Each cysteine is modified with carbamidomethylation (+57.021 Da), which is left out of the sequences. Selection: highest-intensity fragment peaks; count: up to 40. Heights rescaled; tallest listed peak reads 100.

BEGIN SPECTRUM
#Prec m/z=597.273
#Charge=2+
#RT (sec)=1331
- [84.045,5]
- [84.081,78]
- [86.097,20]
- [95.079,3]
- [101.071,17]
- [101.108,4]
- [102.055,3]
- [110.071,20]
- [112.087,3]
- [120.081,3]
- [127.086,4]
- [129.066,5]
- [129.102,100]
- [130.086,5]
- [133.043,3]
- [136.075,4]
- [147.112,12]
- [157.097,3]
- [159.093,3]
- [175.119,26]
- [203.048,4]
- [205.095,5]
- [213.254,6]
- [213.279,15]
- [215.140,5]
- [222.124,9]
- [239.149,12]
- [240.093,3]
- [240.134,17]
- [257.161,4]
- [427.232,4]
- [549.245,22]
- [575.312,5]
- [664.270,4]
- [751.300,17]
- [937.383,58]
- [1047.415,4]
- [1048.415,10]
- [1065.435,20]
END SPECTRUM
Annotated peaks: 175.119 y1 +R; 549.245 y4 +NME; 664.270 y5 +D; 751.300 y6 +S; 937.383 y7 +W; 1065.435 y8 +Q; 257.161 b2 +KQ; 1048.415 y8-NH3; 239.149 b2-H2O; 240.134 b2-NH3; 101.108 a1; 84.045 imm. E-H2O; 84.081 imm. K-NH3; 101.071 imm. Q; 102.055 imm. E; 112.087 imm. R-NH3; 159.093 imm. W
Possible sequences:
- KQWSDNMER | 99%
Modified residues: none
Theoretical neutral mass: 1192.5295 Da
Share of listed intensity explained: 56%
Cleavages seen: 6 of 8
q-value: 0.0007
Protein match: Vinculin (DPMN_012852, A0A9D4N7T8)
Measured neutral mass: 1192.531 Da
Stretches of unproven order: N6-E8

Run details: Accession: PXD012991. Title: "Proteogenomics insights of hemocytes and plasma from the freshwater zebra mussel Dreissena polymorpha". organism=Dreissena polymorpha. The protein sample was treated with trypsin for digestion. The mass spectrometer was Q Exactive.